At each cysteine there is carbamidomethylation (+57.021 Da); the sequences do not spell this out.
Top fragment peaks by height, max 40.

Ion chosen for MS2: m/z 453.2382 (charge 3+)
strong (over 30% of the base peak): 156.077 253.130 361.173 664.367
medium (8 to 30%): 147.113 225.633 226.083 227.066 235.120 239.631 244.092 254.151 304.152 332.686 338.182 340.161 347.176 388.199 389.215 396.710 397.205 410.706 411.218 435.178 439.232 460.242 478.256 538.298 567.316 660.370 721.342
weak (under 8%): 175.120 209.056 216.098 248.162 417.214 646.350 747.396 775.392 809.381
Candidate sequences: {"SRPHENVVVSPH": "99%"}
Elemental formula: C58H92N20O18
Theoretical neutral mass: 1356.6898 Da
Mass error: +2.2 ppm
Observed mass: 1356.693 Da
Cleavage: one end was not made by the enzyme
Order taken from the database: S1-H4
Ion assignments:
mz,ion
361.17,b6^2
253.13,y2
156.08,y1
410.71,b7^2
235.12,y2-H2O
304.15,b5^2
478.26,b4
460.24,b8^2
439.23,y4
538.30,y5
340.16,y3
721.34,b6
239.63,b4^2

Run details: Organism: Mus musculus. Recorded for this sample: genotype: wild type; material: platelet releasate; treatment: thrombin 0.5 U/ml; time: 5 min; sex: male. The digest was prepared with trypsin. How were the spectra acquired? On Q Exactive HF, using HCD.